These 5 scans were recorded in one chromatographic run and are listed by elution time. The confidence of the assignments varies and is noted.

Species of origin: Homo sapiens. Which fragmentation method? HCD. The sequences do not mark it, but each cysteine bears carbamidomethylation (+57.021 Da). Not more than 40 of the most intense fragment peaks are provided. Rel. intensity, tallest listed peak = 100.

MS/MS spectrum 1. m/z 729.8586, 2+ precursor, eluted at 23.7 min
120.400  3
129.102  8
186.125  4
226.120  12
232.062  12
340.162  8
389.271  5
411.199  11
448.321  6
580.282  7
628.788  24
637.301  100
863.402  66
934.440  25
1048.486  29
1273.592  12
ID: GKPQNAPEGYQNR
Match confidence: firm
Mods: none | Explained intensity: 90% | Source protein: Cell division cycle protein 20 homolog (CDC20, Q12834) | Residues: 135-147 | Species: Homo sapiens
Fragment assignments:
b2 186.13
int(PQ) 226.12
int(PQN) 340.16
int(PQNA) 411.20
y4 580.28
y11-NH3^2+ 628.79
y5 637.30
y7 863.40
y8 934.44
y9 1048.49
y11 1273.59

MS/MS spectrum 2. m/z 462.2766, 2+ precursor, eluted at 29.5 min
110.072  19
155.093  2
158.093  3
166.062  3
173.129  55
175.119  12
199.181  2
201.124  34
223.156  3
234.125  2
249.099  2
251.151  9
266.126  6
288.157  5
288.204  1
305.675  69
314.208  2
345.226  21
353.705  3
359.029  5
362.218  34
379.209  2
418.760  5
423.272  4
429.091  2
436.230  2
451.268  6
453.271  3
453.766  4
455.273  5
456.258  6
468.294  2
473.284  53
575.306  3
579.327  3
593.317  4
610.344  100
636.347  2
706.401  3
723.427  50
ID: SLIHQGIR
Match confidence: firm
Mods: none | Explained intensity: 95% | Source protein: Cell division cycle protein 20 homolog (CDC20, Q12834) | Residues: 492-499 | Species: Homo sapiens
Fragment assignments:
Imm-H 110.07
y1-NH3 158.09
a2 173.13
y1 175.12
b2 201.12
int(IH-CO) 223.16
int(IH) 251.15
int(HQ) 266.13
y2 288.20
y5^2+ 305.68
b3 314.21
y3 345.23
y6-NH3^2+ 353.71
y6^2+ 362.22
int(IHQ) 379.21
y7^2+ 418.76
a4 423.27
int(IHQG) 436.23
b4 451.27
precursor-H2O^2+ 453.27
precursor-NH3^2+ 453.77
y4-H2O 455.27
y4-NH3 456.26
y4 473.28
b5 579.33
y5-NH3 593.32
y5 610.34
b6 636.35
y6-NH3 706.40
y6 723.43

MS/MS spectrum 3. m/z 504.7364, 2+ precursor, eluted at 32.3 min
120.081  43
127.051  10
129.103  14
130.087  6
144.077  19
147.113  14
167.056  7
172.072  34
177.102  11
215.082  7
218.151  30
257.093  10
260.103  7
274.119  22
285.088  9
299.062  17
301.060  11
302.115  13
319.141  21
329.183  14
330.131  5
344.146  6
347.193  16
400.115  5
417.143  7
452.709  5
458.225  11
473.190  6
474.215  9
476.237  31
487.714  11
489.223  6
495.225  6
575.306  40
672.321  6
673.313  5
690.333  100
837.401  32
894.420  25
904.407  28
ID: NGFDVEEAK
Match confidence: firm
Mods: none | Explained intensity: 72% | Source protein: Cell division cycle protein 20 homolog (CDC20, Q12834) | Residues: 121-129 | Species: Homo sapiens
Fragment assignments:
Imm-F 120.08
y1-H2O 129.10
y1-NH3 130.09
a2 144.08
y1 147.11
b2 172.07
y2 218.15
b3-NH3 302.12
b3 319.14
y3-H2O 329.18
int(EEA) 330.13
int(DVE) 344.15
y3 347.19
b4-NH3 417.14
y4-H2O 458.23
int(DVEE) 473.19
y4 476.24
y5 575.31
y6-H2O 672.32
y6 690.33
y7 837.40
y8 894.42

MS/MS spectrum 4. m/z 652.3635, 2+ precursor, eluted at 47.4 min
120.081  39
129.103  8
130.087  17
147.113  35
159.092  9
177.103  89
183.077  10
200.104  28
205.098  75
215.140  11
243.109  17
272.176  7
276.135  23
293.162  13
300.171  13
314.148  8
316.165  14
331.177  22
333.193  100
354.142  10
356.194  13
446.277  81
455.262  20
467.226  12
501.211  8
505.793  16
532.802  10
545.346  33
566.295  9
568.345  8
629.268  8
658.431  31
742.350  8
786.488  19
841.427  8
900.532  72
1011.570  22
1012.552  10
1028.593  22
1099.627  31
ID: GFAQNQLVIWK
Match confidence: firm
Mods: none | Explained intensity: 87% | Source protein: Cell division cycle protein 20 homolog (CDC20, Q12834) | Residues: 419-429 | Species: Homo sapiens
Fragment assignments:
Imm-F 120.08
y1-H2O 129.10
y1-NH3 130.09
y1 147.11
Imm-W 159.09
a2 177.10
int(AQ) 200.10
b2 205.10
int(QN) 243.11
int(IW-CO) 272.18
b3 276.14
int(IW) 300.17
int(AQN) 314.15
y2-NH3 316.17
y2 333.19
int(NQL) 356.19
y3 446.28
int(NQLV) 455.26
b5-NH3 501.21
y4 545.35
b6-NH3 629.27
y5 658.43
b7-NH3 742.35
y6 786.49
b8-NH3 841.43
y7 900.53
y8-NH3 1011.57
y8 1028.59
y9 1099.63

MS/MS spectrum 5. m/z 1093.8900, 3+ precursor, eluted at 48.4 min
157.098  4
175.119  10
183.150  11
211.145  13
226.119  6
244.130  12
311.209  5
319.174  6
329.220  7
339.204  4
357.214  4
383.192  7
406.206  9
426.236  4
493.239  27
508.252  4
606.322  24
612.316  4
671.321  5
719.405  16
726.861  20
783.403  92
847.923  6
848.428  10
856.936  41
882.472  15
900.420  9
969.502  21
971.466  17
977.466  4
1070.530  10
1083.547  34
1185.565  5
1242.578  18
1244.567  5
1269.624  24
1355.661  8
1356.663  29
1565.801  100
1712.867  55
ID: QKRLRN[Deamidated]MTSHSARVGSLSWNSYILSSGSR
Match confidence: tentative
Runners-up: QKRLRNMTSHSARVGSLSWNSYILSSGSR as its M+1 isotope - speculative; Q[Deamidated]KRLRNMTSHSARVGSLSWNSYILSSGSR - speculative
Source protein: Cell division cycle protein 20 homolog (CDC20, Q12834) | Residues: 258-286 | Species: Homo sapiens
Fragment assignments (best match):
int(VG) 157.10
y1 175.12
int(VGS-H2O) 226.12
int(VGS) 244.13
y3 319.17
int(VGSL) 357.21
y4 406.21
y5 493.24
y6 606.32
y7 719.41
y13-NH3^2+ 726.86
y16-H2O^2+ 847.92
y16-NH3^2+ 848.43
y16^2+ 856.94
y8 882.47
y9 969.50
y10 1083.55
y11 1269.62
y12 1356.66
y16 1712.87